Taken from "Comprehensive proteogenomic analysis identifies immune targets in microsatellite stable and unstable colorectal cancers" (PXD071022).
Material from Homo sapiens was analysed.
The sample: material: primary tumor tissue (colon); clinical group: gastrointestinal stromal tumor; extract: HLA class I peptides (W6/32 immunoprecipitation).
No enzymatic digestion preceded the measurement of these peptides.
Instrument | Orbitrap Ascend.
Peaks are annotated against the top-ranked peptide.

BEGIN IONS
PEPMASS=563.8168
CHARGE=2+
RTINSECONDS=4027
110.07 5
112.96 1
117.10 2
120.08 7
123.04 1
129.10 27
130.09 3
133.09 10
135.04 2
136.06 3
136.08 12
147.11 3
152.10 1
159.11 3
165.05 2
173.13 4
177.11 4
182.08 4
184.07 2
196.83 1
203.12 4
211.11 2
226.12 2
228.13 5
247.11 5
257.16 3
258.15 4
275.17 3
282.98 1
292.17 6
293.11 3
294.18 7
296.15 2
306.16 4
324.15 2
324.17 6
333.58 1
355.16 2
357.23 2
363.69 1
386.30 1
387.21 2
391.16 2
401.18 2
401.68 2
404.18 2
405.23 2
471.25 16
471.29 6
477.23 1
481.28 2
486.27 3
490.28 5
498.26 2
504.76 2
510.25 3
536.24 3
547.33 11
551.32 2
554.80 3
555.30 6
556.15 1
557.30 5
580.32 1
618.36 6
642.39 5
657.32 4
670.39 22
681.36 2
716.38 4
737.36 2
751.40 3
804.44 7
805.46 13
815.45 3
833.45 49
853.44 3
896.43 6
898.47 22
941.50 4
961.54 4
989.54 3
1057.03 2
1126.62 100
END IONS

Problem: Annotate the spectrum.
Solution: 120.08 (imm(F)) | 136.08 (imm(Y)) | 294.18 (y2) | 357.23 (b3) | 477.23 (internal-EALY) | 481.28 (b8 2+) | 486.27 (b4) | 555.30 (prec-NH3 2+) | 557.30 (b5) | 642.39 (a6) | 670.39 (b6) | 805.46 (a7) | 815.45 (b7-H2O) | 833.45 (b7) | 961.54 (b8) | 1126.62 (prec)

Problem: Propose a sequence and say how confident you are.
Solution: RTVEALYKF, firm
Apparently also in the isolation window: SVHWFPVQK (2+, m/z 564.30): 147.11 (y1) | 275.17 (y2) | 324.17 (b3) | 471.29 (y4) | 510.25 (b4) | 618.36 (y5) | 657.32 (b5) | 804.44 (y6) | 853.44 (b7) | 941.50 (y7)